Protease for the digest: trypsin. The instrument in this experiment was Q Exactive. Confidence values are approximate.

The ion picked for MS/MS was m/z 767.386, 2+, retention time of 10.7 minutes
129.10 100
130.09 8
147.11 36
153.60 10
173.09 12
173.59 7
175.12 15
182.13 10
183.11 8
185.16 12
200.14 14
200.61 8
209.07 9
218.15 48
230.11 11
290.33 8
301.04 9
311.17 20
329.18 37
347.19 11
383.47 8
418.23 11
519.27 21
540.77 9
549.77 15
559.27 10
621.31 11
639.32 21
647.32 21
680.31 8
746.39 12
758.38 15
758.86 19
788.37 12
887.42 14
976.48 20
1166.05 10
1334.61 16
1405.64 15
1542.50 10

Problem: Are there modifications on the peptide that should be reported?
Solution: No modifications to list.

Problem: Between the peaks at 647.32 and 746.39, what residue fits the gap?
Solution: The two peaks differ by 99.07; this matches valine (V), residue mass 99.07.

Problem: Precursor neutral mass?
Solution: First m/z − 1.00728, then × 2: 1532.757 Da.

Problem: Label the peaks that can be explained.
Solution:
y1 +K 147.11
y2 +A 218.15
y3 +E 347.19
y4 +A 418.23
y5 +T 519.27
y6 +Q 647.32
y7 +V 746.39
y9 +TE 976.48
b2 +KA 200.14
b3 +E 329.18
b7 788.37
y1-H2O 129.10
y1-NH3 130.09
b2-H2O 182.13
b2-NH3 183.11
b3-H2O 311.17
b10-H2O^2+ 549.77
prec-H2O^2+ 758.38
prec-NH3^2+ 758.86
internal-TA 173.09
internal-TQ 230.11

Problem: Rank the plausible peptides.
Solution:
1. KAETQTEVQTAEAK, high

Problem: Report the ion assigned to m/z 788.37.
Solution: The ion b7 accounts for m/z 788.37: the first 7 residues (KAETQTE), charge 1+.

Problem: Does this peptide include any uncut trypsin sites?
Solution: 1 altogether: after K1.